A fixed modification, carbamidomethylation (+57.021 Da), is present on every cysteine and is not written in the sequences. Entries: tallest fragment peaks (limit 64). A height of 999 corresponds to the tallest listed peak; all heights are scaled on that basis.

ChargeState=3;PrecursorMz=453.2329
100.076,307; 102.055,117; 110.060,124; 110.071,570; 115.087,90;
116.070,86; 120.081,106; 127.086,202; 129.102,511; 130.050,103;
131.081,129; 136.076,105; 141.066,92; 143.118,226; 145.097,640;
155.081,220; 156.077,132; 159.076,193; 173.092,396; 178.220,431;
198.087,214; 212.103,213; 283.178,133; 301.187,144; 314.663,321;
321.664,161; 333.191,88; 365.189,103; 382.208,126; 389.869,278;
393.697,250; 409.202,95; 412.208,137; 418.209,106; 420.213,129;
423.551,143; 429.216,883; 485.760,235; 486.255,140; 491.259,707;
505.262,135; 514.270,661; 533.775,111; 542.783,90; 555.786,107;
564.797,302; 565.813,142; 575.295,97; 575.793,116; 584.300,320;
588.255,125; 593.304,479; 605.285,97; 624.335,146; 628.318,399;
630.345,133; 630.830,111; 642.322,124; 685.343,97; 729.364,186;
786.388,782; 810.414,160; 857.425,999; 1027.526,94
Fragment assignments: 333.191 is y3; 491.259 is y5; 628.318 is y6; 314.663 is y6++; 729.364 is y7; 365.189 is y7++; 786.388 is y8; 393.697 is y8++; 857.425 is y9; 429.216 is y9++; 485.760 is y10++; 1027.526 is y11; 514.270 is y11++; 564.797 is y12++; 593.304 is y13++; 173.092 is b2; 102.055 is y1-H2O; 420.213 is y9-H2O++; 505.262 is y11-H2O++; 555.786 is y12-H2O++; 584.300 is y13-H2O++; 155.081 is b2-H2O; 212.103 is b3-H2O; 145.097 is a2; 131.081 is internal TG-CO; 141.066 is internal TG-H2O; 159.076 is internal TG; 110.071 is Imm-H
Likeliest peptide: ATGTGIAGTHGTGRT (0.99)
Chemical formula: C54H92N20O21; Calculated mass: 1356.6746 Da; Precursor mass error: +1.7 ppm; Share of listed intensity explained: 63%; Bonds covered: 10 of 14; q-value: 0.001

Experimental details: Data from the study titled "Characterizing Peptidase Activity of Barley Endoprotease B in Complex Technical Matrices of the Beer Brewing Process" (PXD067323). Species listed for the study: Hordeum vulgare subsp. vulgare and Komagataella phaffii. There was no protease digestion in this experiment. The measurements used Orbitrap Fusion Lumos as the mass spectrometer and HCD for fragmentation.